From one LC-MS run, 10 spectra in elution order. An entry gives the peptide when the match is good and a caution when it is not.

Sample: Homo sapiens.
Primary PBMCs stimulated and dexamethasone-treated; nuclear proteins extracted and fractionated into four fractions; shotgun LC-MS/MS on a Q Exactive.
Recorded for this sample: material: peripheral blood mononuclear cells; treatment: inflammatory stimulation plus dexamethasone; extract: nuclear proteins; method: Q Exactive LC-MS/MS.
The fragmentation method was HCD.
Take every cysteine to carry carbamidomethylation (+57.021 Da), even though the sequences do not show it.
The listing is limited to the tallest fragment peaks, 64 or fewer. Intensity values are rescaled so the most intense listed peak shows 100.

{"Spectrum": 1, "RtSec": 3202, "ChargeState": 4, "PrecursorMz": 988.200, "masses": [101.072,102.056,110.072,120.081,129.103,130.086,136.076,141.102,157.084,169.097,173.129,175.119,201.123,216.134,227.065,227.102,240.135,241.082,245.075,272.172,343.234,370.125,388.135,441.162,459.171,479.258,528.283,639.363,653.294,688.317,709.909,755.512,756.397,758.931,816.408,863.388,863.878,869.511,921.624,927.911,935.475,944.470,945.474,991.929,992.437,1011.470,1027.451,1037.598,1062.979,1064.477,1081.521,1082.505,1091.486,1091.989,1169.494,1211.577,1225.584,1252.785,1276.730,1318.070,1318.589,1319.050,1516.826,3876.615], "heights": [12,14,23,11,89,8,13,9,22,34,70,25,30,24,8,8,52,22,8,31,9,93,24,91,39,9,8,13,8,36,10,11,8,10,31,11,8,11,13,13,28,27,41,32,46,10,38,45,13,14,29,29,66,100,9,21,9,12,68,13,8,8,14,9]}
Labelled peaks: 175.119 y_1 +R, 272.172 y_2 +P, 528.283 y_4 +QQ, 688.317 y_5 +C, 816.408 y_6 +K, 944.470 y_7 +Q, 1081.521 y_8 +H, 863.388 y_13(2+), 927.911 y_14(2+) +E, 991.929 y_16(2+) +GA, 1027.451 y_17(2+) +A, 1062.979 y_18(2+) +A, 1091.486 y_19(2+) +G, 201.123 b_2 +SL, 756.397 b_8, 1318.070 y_23-18(2+), 1318.589 y_23-17(2+), 173.129 a_2, 370.125 EEE-18 internal, 388.135 EEE internal, 459.171 AEEE internal, 101.072 immonium Q, 102.056 immonium E, 110.072 immonium H, 992.437 y_16(2+) M+1, 1091.989 y_19(2+) M+1
Possible peptides:
#1 SLSKEGPGPEDTVQDN[Deamidated]LGAAGAEEEQEEHQKCQQPR (prob. 40%)
#2 SLSKEGPGPEDTVQ[Deamidated]DNLGAAGAEEEQEEHQKCQQPR (prob. 40%)
#3 SLSKEGPGPEDTVQDNLGAAGAEEEQEEHQKCQQPR picked at isotope +1 (prob. 10%)

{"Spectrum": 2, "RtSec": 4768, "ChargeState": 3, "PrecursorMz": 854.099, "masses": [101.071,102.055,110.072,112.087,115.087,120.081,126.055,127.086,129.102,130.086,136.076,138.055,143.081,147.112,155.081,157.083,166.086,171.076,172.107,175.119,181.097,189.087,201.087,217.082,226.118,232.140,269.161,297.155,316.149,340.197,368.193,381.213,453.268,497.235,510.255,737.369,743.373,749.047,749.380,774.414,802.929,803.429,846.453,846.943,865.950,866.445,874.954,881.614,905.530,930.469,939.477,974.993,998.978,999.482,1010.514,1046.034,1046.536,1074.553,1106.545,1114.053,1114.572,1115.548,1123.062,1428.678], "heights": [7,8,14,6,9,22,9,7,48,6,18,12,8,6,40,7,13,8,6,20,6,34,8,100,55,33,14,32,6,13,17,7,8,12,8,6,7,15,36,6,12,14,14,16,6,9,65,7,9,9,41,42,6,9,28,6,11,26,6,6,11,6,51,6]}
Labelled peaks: 175.119 y_1 +R, 232.140 y_2 +G, 181.097 y_3(2+) +E, 905.530 y_7, 453.268 y_7(2+), 774.414 y_15(2+), 802.929 y_16(2+) +G, 846.453 y_17(2+) +S, 874.954 y_18(2+) +G, 939.477 y_19(2+) +E, 974.993 y_20(2+) +A, 1010.514 y_21(2+) +A, 1046.034 y_22(2+) +A, 1074.553 y_23(2+) +G, 1123.062 y_24(2+) +P, 749.047 y_24(3+), 217.082 b_2 +SE, 316.149 b_3 +V, 865.950 y_18-18(2+), 866.445 y_18-17(2+), 930.469 y_19-18(2+), 1114.053 y_24-18(2+), 189.087 a_2, 115.087 AA-28 internal, 127.086 PG-28 internal, 143.081 AA internal, 155.081 PG internal, 201.087 AE internal, 226.118 PGA internal, 297.155 PGAA internal, 368.193 PGAAA internal, 497.235 PGAAAE internal, 102.055 immonium E, 112.087 immonium R-17, 120.081 immonium F, 749.380 y_24(3+) M+1, 803.429 y_16(2+) M+1, 1046.536 y_22(2+) M+1
Possible peptides:
#1 SEVPGAAAEGSGGSGVGIGDRFKIEGR (prob. 99%)

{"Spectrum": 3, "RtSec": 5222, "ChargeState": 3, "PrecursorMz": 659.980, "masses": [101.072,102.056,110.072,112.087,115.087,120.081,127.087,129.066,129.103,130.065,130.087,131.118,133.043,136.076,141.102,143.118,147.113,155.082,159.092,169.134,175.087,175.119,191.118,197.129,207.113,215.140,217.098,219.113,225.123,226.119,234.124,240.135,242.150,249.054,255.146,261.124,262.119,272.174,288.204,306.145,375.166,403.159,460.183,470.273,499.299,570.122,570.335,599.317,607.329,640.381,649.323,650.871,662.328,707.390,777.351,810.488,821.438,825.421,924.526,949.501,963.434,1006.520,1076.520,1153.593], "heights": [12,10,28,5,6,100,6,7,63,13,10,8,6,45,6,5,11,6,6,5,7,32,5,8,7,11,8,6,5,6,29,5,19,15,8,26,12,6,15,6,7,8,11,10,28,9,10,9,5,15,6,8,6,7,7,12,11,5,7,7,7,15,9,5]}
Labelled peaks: 175.119 y_1 +R, 499.299 y_5, 570.335 y_6 +A, 707.390 y_7 +H, 821.438 y_9 +GG, 949.501 y_11 +GA, 1006.520 y_12 +G, 1153.593 y_13 +F, 649.323 y_15(2+) +GS, 262.119 b_2 +NF, 234.124 a_2, 226.119 APG internal, 306.145 SFA internal, 110.072 immonium H, 112.087 immonium R-17, 120.081 immonium F
Possible peptides:
#1 NFGGSFAGSFGGAGGHAPGVAR (prob. 90%)

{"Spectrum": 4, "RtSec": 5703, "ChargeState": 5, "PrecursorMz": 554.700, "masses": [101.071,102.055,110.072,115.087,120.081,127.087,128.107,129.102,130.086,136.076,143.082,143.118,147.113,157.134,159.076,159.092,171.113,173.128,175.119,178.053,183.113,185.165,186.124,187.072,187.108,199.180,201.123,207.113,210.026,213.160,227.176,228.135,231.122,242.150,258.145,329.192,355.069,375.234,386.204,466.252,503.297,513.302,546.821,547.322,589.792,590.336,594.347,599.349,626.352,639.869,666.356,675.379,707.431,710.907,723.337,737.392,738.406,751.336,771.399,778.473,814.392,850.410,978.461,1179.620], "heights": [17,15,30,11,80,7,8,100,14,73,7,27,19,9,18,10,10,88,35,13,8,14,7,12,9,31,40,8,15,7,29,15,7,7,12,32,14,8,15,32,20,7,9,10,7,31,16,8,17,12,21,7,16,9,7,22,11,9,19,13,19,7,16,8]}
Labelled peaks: 175.119 y_1 +R, 329.192 y_3 +PG, 466.252 y_4 +H, 594.347 y_5 +K, 707.431 y_6 +L, 778.473 y_7 +A, 503.297 y_10(2+) +GGL, 546.821 y_11(2+) +S, 590.336 y_12(2+) +S, 639.869 y_13(2+) +V, 675.379 y_14(2+) +A, 710.907 y_15(2+) +A, 201.123 b_2 +TV, 258.145 b_3 +G, 589.792 b_12(2+), 183.113 b_2-18, 173.128 a_2, 228.135 VGA internal, 242.150 VAA internal, 102.055 immonium E, 110.072 immonium H, 547.322 y_11(2+) M+1
Possible peptides:
#1 TVGAVVVDHEGNVAAAVSSGGLALKHPGR picked at isotope +1 (prob. 45%)
#2 TVGAVVVDHEGN[Deamidated]VAAAVSSGGLALKHPGR (prob. 45%)

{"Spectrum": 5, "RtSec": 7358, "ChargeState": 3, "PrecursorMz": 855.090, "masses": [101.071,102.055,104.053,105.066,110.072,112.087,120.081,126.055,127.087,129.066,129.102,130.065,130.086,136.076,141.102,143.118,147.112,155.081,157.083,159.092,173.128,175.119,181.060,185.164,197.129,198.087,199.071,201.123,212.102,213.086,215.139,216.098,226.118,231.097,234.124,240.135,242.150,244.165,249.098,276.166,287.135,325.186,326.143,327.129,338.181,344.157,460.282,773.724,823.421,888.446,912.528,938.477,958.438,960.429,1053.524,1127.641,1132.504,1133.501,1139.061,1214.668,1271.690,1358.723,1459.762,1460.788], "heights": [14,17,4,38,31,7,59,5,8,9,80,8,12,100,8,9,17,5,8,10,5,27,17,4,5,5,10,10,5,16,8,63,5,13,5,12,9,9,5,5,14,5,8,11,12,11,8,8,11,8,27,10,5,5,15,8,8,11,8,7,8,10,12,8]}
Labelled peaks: 175.119 y_1 +R, 276.166 y_2 +T, 460.282 y_4 +AL, 912.528 y_9, 1127.641 y_11 +SK, 1214.668 y_12 +S, 1271.690 y_13 +G, 1358.723 y_14 +S, 1459.762 y_15 +T, 823.421 y_16(2+) +W, 938.477 y_18(2+) +TE, 1053.524 y_20(2+) +TE, 216.098 b_2 +SQ, 287.135 b_3 +A, 344.157 b_4 +G, 198.087 b_2-18, 199.071 b_2-17, 326.143 b_4-18, 327.129 b_4-17, 212.102 GGP internal, 242.150 AGI internal, 325.186 GGPL internal, 101.071 immonium Q, 102.055 immonium E, 112.087 immonium R-17, 159.092 immonium W
Possible peptides:
#1 SQAGITETEWTSGSSKGGPLQALTR picked at isotope +1 (prob. 90%)

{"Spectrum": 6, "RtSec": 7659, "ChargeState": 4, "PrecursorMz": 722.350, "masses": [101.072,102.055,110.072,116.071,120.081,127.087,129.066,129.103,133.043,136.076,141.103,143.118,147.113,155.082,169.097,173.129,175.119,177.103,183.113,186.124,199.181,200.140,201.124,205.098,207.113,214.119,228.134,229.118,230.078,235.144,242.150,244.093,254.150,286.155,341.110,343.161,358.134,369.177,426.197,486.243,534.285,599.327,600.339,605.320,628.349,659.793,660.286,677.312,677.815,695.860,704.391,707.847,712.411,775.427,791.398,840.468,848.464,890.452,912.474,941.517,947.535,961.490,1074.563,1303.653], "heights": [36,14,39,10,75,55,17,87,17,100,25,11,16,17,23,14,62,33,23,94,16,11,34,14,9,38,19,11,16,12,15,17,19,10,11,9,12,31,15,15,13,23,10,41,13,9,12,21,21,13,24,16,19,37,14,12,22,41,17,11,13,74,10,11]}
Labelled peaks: 175.119 y_1 +R, 534.285 y_4 +CAK, 605.320 y_5 +A, 704.391 y_6 +V, 775.427 y_7 +A, 890.452 y_8 +D, 961.490 y_9 +A, 1303.653 y_12 +DNI, 129.066 b_2 +GA, 228.134 b_3 +V, 343.161 b_4 +N[Deamidated], 707.847 y_13-17(2+), 101.072 a_2, 200.140 a_3, 242.150 AVA internal, 358.134 QDN internal, 110.072 immonium H, 133.043 immonium C(cam)
Possible peptides:
#1 GAVN[Deamidated]ACHLSCSALLQDNIADAVACAKR (prob. 50%)
#2 GAVNACHLSCSALLQDNIADAVACAKR picked at isotope +1 (prob. 30%)
#3 something else (prob. 20%)

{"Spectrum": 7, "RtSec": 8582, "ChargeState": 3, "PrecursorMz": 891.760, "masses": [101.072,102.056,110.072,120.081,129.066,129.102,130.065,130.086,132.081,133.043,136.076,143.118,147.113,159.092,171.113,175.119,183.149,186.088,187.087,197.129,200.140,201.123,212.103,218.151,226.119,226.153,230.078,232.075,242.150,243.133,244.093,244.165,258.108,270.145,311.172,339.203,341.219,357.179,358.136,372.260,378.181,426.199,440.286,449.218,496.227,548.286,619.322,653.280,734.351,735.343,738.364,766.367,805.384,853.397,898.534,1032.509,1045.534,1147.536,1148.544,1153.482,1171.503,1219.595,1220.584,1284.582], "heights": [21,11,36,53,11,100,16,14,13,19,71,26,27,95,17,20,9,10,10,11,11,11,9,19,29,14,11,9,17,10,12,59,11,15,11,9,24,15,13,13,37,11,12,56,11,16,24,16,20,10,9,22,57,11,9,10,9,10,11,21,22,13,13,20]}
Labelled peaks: 147.113 y_1 +K, 218.151 y_2 +A, 378.181 y_3 +C, 449.218 y_4 +A, 548.286 y_5 +V, 619.322 y_6 +A, 734.351 y_7 +D, 805.384 y_8 +A, 1032.509 y_10 +NI, 1147.536 y_11 +D, 171.113 b_2 +AV, 653.280 b_6, 766.367 b_7 +L, 853.397 b_8 +S, 1171.503 b_11 +CSA, 1284.582 b_12 +L, 129.102 y_1-18, 130.086 y_1-17, 200.140 y_2-18, 201.123 y_2-17, 1153.482 b_11-18, 143.118 a_2, 242.150 AVA internal, 258.108 ADA internal, 357.179 LQD internal, 358.136 QDN internal, 101.072 immonium Q, 110.072 immonium H, 133.043 immonium C(cam), 1148.544 y_11 M+1
Possible peptides:
#1 AVNACHLSCSALLQDNIADAVACAK picked at isotope +1 (prob. 90%)

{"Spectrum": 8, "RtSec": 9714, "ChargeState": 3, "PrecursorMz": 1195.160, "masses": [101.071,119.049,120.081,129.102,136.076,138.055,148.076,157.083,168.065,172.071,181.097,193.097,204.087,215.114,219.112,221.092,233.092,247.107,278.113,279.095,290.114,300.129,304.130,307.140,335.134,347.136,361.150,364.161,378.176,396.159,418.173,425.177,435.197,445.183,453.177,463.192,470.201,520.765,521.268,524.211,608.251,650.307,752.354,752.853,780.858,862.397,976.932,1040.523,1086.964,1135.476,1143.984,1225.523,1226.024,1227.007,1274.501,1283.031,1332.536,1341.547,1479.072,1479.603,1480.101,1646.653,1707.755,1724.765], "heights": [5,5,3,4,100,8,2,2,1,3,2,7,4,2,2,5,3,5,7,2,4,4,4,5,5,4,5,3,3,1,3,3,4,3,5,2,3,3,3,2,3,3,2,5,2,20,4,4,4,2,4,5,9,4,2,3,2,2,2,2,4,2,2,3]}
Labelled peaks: 1040.523 y_8, 520.765 y_8(2+), 650.307 y_11(2+) +GSD, 752.354 y_13(2+) +GF, 862.397 y_15(2+) +GY, 976.932 y_17(2+) +ND, 1086.964 y_19(2+) +GY, 1143.984 y_20(2+) +N, 1225.523 y_21(2+) +Y, 1283.031 y_22(2+) +D, 463.192 b_6, 278.113 y_2-18, 279.095 y_2-17, 1135.476 y_20-17(2+), 1274.501 y_22-17(2+), 445.183 b_6-18, 608.251 b_7-18, 101.071 a_2, 435.197 a_6, 172.071 NG internal, 193.097 YG-28 internal, 221.092 YG internal, 335.134 YNG internal, 425.177 GYGF internal, 120.081 immonium F, 136.076 immonium Y, 521.268 y_8(2+) M+1, 752.853 y_13(2+) M+1, 1226.024 y_21(2+) M+1
Possible peptides:
#1 GAYGGGYGGYDDYNGYNDGYGFGSDRFGRDLNY picked at isotope +1 (prob. 85%)
#2 something else (prob. 15%)

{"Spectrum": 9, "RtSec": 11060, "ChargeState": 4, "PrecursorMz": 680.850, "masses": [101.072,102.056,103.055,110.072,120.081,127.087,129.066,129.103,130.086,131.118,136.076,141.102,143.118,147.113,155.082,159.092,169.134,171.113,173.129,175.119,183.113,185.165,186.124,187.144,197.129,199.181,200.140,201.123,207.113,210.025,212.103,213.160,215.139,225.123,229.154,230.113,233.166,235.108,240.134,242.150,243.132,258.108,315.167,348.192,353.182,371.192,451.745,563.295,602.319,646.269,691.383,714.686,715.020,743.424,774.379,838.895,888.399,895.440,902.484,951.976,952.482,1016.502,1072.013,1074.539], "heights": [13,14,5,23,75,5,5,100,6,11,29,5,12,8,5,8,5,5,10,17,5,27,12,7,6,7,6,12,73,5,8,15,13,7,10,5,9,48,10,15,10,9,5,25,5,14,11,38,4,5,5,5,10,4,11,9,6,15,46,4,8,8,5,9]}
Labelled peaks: 175.119 y_1 +R, 563.295 y_5, 691.383 y_6 +K, 902.484 y_8 +PN, 451.745 y_8(2+), 1074.539 y_10 +GD, 774.379 y_14(2+), 838.895 y_15(2+) +E, 895.440 y_16(2+) +L, 951.976 y_17(2+) +I, 1016.502 y_18(2+) +E, 235.108 b_2 +SF, 348.192 b_3 +L, 1072.013 y_19-18(2+), 207.113 a_2, 185.165 LV-28 internal, 186.124 KG internal, 212.103 PN internal, 213.160 LV internal, 215.139 LQ[Deamidated]-28 internal, 243.132 LQ[Deamidated] internal, 315.167 EKG internal, 102.056 immonium E, 120.081 immonium F, 952.482 y_17(2+) M+1
Possible peptides:
#1 SFLVLQ[Deamidated]EILESEEKGDPNKPSGFR (prob. 90%)
#2 SFLVLQEILESEEKGDPNKPSGFR picked at isotope +1 (prob. 10%)

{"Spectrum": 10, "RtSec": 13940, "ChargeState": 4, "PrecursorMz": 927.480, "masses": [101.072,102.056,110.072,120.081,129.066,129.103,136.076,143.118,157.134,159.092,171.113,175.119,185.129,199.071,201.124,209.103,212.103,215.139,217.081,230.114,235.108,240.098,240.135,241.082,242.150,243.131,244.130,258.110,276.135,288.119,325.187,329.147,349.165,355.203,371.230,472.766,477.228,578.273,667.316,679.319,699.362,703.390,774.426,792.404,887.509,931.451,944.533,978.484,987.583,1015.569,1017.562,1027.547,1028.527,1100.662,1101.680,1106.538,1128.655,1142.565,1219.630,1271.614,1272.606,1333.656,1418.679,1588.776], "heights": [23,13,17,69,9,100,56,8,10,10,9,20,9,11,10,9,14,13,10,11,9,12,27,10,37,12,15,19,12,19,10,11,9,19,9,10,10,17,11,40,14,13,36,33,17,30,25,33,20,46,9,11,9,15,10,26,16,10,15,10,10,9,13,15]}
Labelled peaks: 355.203 y_3 +HAK, 699.362 y_6 +CAI, 1027.547 y_9 +TNL, 1142.565 y_10 +D, 1271.614 y_11 +E, 1418.679 y_12 +F, 1588.776 y_14 +GL, 978.484 y_27(3+), 703.390 b_6, 774.426 b_7 +A, 887.509 b_8 +I, 944.533 b_9 +G, 472.766 b_9(2+), 1015.569 b_10 +A, 1128.655 b_11 +L, 129.103 y_1-18, 201.124 y_2-17, 1100.662 a_11, 212.103 SAA-18 internal, 230.114 SAA internal, 242.150 AIG internal, 288.119 EAS internal, 329.147 QEA internal, 101.072 immonium Q, 102.056 immonium E, 110.072 immonium H, 120.081 immonium F, 136.076 immonium Y
Possible peptides:
#1 LRFQSAAIGALQEASEAYLVGLFEDTNLCAIHAK (prob. 90%)